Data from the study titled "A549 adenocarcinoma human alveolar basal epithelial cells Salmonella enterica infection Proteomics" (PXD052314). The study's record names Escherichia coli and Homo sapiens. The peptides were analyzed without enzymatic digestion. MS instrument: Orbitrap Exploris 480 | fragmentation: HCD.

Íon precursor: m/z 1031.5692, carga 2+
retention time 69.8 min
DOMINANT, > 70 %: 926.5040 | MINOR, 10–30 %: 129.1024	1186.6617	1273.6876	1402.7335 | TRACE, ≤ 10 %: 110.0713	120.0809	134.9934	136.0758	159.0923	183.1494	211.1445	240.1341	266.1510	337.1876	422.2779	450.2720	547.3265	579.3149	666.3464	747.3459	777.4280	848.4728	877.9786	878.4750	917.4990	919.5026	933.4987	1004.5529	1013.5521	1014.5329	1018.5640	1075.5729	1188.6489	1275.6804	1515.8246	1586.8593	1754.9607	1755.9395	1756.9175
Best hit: PLPPAAIESPAVAAPAYSRAL, very strong
Precursor mass error: -1.0 ppm
Matched intensity: 78%
Protein match: Heat shock protein beta-1 (HSPB1, P04792)
Species: Homo sapiens
Observed mass: 2061.124 Da
Residues the ladder does not order: P1-L2, P4-A5, P10-A11, P15-L21
Fragment matches:
| m/z | ion |
|---|---|
| 777.4280 | y7 |
| 848.4728 | y8 |
| 919.5026 | y9 |
| 1018.5640 | y10 |
| 1186.6617 | y12 |
| 1273.6876 | y13 |
| 1402.7335 | y14 |
| 1515.8246 | y15 |
| 1586.8593 | y16 |
| 1754.9607 | y18 |
| 877.9786 | y18 2+ |
| 926.5040 | y19 2+ |
| 211.1445 | b2 |
| 547.3265 | b6 |
| 917.4990 | y19-H2O 2+ |
| 183.1494 | a2 |
| 240.1341 | internal PAA |
| 266.1510 | internal PPA |
| 337.1876 | internal PPAA |
| 450.2720 | internal PPAAI |
| 579.3149 | internal PPAAIE |
| 136.0758 | imm(Y) |
| 878.4750 | y18 2+ isotope |